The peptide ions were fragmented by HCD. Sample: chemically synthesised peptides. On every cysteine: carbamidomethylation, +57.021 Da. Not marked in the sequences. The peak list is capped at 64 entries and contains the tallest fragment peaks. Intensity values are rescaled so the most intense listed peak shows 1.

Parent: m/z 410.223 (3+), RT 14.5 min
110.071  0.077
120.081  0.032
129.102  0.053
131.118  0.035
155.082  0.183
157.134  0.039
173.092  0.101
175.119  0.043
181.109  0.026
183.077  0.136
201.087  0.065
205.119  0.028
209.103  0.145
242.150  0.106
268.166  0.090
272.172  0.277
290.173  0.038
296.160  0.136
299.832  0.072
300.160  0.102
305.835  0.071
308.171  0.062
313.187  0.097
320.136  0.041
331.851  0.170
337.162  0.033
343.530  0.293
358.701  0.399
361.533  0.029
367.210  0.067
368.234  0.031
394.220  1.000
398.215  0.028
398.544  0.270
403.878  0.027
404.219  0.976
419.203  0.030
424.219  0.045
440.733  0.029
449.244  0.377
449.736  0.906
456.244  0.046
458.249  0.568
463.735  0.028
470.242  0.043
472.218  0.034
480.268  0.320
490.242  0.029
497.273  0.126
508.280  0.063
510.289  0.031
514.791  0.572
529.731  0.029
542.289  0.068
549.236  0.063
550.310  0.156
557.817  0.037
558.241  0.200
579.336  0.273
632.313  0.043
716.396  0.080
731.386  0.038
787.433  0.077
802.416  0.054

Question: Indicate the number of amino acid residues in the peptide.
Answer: Its length is 11 residues.

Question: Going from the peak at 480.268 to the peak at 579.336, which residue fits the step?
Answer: A residue mass of 99.068, that of valine (V), matches the observed gap of 99.068.

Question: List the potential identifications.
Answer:
1) EALQAHVAHPR	99%

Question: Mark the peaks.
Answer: 110.07 imm H; 173.09 a(2); 175.12 y(1); 181.11 int(AH-CO); 183.08 b(2)-H2O; 201.09 b(2); 205.12 y(3)++; 209.10 int(AH); 242.15 int(LQ); 272.17 y(2); 290.17 y(5)++; 296.16 b(3)-H2O; 305.84 y(8)+++; 308.17 int(AHV); 313.19 int(ALQ); 337.16 int(QAH); 343.53 y(9)+++; 358.70 y(6)++; 367.21 y(10)+++; 394.22 y(7)++; 404.22 prec-H2O+++; 424.22 b(4)-H2O; 449.74 y(8)-NH3++; 458.25 y(8)++; 470.24 b(9)-H2O++; 480.27 y(4); 514.79 y(9)++; 550.31 y(10)++; 579.34 y(5); 632.31 b(6)-H2O; 716.40 y(6); 731.39 b(7)-H2O; 787.43 y(7); 802.42 b(8)-H2O